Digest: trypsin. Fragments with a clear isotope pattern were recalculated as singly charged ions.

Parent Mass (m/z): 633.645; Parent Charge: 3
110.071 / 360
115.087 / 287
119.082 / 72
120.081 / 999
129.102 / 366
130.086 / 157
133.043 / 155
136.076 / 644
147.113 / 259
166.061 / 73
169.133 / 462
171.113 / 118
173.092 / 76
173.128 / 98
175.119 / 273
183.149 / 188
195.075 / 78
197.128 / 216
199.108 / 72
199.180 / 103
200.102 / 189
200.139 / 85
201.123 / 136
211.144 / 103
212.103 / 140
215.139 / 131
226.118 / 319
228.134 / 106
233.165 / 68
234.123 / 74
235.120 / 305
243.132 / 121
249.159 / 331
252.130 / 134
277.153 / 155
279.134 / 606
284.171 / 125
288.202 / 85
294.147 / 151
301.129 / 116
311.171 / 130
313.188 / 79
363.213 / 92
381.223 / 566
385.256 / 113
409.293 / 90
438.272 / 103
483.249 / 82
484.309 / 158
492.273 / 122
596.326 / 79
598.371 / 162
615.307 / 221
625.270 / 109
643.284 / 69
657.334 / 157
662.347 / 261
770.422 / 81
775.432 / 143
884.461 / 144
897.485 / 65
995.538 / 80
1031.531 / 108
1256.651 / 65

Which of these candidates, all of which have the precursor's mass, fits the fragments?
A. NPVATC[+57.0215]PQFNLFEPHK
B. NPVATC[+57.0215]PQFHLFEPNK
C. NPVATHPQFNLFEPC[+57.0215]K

A fits best. Matched b and y ions: 11 for A, 8 for B and 4 for C.

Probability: 0.99
Matched peaks: Imm-H 110.071, Imm-F 120.081, y1-H2O 129.102, y1-NH3 130.086, Imm-C(cam) 133.043, y1 147.113, b2-NH3 195.075, b2 212.103, y2 284.171, b3-NH3 294.147, b3 311.171, y3-H2O 363.213, y3 381.223, b6-H2O 625.270, b6 643.284, y5 657.334, y6 770.422, y7 884.461, y8 1031.531, y10 1256.651